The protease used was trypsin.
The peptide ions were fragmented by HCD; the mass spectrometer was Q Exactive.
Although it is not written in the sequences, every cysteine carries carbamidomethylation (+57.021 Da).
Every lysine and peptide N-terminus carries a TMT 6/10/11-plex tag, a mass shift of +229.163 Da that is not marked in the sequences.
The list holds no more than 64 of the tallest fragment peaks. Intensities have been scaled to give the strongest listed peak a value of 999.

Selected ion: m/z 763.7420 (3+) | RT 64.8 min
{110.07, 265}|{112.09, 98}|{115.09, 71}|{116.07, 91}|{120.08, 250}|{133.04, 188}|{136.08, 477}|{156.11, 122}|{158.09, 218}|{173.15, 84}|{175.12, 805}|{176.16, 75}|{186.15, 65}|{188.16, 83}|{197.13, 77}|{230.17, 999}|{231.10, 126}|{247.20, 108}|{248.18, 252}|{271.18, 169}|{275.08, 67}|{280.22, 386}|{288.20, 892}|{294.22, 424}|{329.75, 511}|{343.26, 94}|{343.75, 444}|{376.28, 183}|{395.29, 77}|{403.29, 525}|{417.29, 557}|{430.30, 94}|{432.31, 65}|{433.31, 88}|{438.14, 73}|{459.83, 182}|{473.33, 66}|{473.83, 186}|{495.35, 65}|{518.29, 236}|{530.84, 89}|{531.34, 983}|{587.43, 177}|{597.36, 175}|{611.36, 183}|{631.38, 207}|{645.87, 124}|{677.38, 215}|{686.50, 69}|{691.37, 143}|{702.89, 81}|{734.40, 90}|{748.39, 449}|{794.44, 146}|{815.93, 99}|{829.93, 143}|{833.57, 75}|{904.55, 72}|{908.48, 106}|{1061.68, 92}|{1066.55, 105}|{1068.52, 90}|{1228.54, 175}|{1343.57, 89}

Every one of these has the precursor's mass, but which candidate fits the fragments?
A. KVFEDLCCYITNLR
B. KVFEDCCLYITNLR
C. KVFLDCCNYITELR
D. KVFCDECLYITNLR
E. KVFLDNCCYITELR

C, KVFLDCCNYITELR. Counting the matched b and y ions gives 8 for A, 8 for B, 22 for C, 8 for D and 18 for E.

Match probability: 99%
Identified fragments: 175.12 [y1 +R]; 288.20 [y2 +L]; 518.29 [y4 +TE]; 631.38 [y5 +I]; 794.44 [y6 +Y]; 908.48 [y7 +N]; 1068.52 [y8 +C]; 1228.54 [y9 +C]; 1343.57 [y10 +D]; 587.43 [b1 +K]; 294.22 [b1 2+]; 686.50 [b2 +V]; 343.75 [b2 2+]; 833.57 [b3 +F]; 417.29 [b3 2+]; 473.83 [b4 2+ +L]; 1061.68 [b5 +D]; 531.34 [b5 2+]; 611.36 [b6 2+ +C]; 691.37 [b7 2+ +C]; 748.39 [b8 2+ +N]; 829.93 [b9 2+ +Y]; 158.09 [y1-NH3]; 271.18 [y2-NH3]; 231.10 [int TE]; 275.08 [int CN]; 438.14 [int CNY]; 112.09 [imm. R-NH3]; 120.08 [imm. F]; 133.04 [imm. C(cam)]; 136.08 [imm. Y]; 230.17 [whole tag]